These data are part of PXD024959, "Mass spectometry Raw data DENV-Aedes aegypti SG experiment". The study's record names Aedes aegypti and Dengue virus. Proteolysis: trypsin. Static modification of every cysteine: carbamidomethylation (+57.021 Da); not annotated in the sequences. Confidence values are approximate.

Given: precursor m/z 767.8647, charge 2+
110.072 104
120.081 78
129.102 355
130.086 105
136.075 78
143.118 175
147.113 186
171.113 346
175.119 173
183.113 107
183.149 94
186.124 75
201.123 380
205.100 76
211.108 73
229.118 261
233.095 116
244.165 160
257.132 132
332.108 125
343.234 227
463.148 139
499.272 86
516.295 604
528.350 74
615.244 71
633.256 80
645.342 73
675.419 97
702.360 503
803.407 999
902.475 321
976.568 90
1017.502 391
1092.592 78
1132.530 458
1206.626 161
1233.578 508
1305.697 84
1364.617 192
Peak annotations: y1 = 175.119, y4 = 516.295, y5 = 645.342, y6 = 702.360, y7 = 803.407, y8 = 902.475, y9 = 1017.502, y10 = 1132.530, y11 = 1233.578, y12 = 1364.617, b2 = 171.113, b6 = 633.256, y4-NH3 = 499.272, b6-H2O = 615.244, a2 = 143.118, int. VT-H2O = 183.113, int. VT = 201.123, int. MT-CO = 205.100, int. MT = 233.095, int. TDD = 332.108, int. MTDD = 463.148
Sequences that fit:
#1 VAMTDDVTGEPLMR (confident, 99%)
Modified residues: none
Monoisotopic mass: 1533.7167 Da
Precursor error: -1.2 ppm
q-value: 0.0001
Observed mass: 1533.715 Da
Order taken from the database: V1-A2, P11-M13